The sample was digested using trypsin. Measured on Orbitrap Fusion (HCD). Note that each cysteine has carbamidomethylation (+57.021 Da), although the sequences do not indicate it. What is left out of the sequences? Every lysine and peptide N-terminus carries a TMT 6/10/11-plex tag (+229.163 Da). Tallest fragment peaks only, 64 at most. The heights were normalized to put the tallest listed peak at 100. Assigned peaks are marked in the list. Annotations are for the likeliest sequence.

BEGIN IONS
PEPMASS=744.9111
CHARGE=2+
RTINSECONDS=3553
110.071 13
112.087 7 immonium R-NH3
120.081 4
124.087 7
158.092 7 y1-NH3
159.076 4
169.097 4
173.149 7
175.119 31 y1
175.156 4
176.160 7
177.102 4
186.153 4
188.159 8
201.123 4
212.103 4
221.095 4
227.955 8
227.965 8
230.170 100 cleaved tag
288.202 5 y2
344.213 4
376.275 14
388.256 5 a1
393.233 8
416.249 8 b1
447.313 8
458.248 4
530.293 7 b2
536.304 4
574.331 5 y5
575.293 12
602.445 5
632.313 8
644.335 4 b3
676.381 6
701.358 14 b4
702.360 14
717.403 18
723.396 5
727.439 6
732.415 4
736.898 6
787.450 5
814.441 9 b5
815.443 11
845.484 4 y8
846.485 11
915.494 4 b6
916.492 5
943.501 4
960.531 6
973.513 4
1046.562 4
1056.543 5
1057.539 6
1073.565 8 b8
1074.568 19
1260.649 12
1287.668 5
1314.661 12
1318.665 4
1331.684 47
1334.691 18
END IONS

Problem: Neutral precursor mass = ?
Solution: 1487.808 Da; that is (m/z − 1.00728) times 2.

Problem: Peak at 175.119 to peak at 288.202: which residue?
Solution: They sit 113.083 apart, and that matches leucine or isoleucine (L/I) (residue mass 113.084).

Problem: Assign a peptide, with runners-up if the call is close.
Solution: WNNGITGTQLR - 99%